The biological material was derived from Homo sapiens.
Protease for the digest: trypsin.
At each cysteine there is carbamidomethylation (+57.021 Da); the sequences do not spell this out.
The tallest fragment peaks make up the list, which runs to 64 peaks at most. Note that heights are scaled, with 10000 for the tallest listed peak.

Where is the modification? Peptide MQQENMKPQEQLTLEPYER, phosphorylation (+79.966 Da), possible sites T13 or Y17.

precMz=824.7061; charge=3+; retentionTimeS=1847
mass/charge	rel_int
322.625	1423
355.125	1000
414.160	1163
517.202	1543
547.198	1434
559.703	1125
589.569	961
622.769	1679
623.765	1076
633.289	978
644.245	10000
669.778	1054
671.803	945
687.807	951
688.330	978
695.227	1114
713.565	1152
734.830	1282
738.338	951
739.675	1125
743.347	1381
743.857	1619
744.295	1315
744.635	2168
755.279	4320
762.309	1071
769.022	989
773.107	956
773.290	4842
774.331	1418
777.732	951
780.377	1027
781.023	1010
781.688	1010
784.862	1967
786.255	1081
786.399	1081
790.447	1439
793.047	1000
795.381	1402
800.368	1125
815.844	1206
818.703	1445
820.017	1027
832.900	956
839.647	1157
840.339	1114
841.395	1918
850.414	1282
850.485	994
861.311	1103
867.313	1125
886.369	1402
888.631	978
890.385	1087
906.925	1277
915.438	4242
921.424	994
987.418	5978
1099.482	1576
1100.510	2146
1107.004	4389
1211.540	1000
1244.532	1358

The modification is on Y17: MQQENMKPQEQLTLEPY[+79.9663]ER. Agreement with y3 at 547.198, y4 at 644.245 and y5 at 773.290 is found for Y17 but not for T13.

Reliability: 99%
Peak labels:
- 322.63: y4²⁺
- 517.20: b4
- 547.20: y3
- 622.77: b10²⁺
- 644.25: y4
- 734.83: b12-NH3²⁺
- 738.34: y17³⁺
- 743.35: b12²⁺
- 744.30: b6-H2O
- 755.28: y5-H2O
- 773.29: y5
- 781.02: y18³⁺
- 784.86: b13-H2O²⁺
- 818.70: prec-H2O³⁺
- 841.40: b14-H2O²⁺
- 850.41: b14²⁺
- 886.37: y6
- 890.39: b7
- 921.42: y14²⁺
- 987.42: y7
- 1100.51: y8
- 1107.00: y17²⁺
- 1211.54: y9-NH3
- 1244.53: b10